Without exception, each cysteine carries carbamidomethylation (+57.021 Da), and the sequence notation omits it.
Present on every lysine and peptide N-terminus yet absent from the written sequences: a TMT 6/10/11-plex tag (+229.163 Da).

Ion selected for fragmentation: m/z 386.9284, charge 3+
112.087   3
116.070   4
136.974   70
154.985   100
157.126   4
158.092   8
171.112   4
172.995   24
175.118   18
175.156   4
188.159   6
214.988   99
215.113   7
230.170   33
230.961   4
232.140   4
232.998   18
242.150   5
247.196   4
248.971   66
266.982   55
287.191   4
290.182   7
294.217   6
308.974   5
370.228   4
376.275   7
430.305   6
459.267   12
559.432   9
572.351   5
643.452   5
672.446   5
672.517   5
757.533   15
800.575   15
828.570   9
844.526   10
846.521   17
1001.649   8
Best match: KIGAVGR (prob. 0.90)
Modified residues: only the fixed ones | Formula: C46[13C]8H97N13[15N]2O12 | Monoisotopic mass: 1157.7650 Da | Bonds covered: 6 of 6 | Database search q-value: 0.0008 | Protein match: Long-chain fatty acid transport protein 2 (Slc27a2, O35488) | Protein positions: 377-383 | Species: Mus musculus
Peak labels: 112.087 -> immonium R-NH3, 158.092 -> y1-NH3, 175.118 -> y1, 215.113 -> y2-NH3, 230.170 -> cleaved tag, 232.140 -> y2, 294.217 -> b1++, 459.267 -> y5, 559.432 -> a1, 572.351 -> y6, 672.517 -> a2, 757.533 -> b3, 800.575 -> a4, 828.570 -> b4

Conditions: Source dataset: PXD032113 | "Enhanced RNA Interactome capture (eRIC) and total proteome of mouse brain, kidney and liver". The sample analysed here came from Mus musculus. For digestion, trypsin was used. Mass spectrometer: Orbitrap Fusion Lumos.